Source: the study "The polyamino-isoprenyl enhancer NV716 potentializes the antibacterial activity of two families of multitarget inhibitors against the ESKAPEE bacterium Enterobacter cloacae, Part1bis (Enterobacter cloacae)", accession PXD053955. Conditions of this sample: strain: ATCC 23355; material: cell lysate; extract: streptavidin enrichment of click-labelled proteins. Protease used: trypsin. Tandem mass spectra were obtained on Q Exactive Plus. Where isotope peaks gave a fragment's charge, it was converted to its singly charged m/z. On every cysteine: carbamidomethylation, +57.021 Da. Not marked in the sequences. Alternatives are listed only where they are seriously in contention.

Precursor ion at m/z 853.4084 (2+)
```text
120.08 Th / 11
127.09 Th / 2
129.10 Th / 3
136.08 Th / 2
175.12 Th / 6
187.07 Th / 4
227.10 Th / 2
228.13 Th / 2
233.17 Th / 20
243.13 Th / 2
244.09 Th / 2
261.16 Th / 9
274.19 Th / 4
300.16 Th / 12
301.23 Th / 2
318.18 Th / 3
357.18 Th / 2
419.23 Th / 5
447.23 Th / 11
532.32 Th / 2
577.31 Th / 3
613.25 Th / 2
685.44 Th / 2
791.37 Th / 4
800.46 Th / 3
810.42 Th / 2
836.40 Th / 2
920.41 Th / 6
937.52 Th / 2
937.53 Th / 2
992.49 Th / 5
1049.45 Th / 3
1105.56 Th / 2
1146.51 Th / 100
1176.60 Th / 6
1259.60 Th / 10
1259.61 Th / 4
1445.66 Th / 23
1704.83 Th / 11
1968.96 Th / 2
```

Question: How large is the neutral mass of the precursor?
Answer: Take the m/z, subtract 1.00728, multiply what remains by 2, and you get 1704.802 Da.

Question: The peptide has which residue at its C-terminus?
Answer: Arginine (R).

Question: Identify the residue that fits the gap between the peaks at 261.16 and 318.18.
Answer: Difference 57.02, in line with glycine (G) (residue mass 57.02).

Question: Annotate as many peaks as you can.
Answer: 120.08 F immonium, 175.12 y1, 187.07 internal-GE, 227.10 internal-PE, 233.17 a2, 243.13 internal-EL, 261.16 b2, 274.19 y2, 300.16 internal-IGE, 318.18 b3, 419.23 a4, 447.23 b4, 791.37 y6, 920.41 y7, 1049.45 y8, 1146.51 y9, 1259.60 y10, 1445.66 y12

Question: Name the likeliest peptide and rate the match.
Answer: FIGELPEECVEEVR
Probability: 99%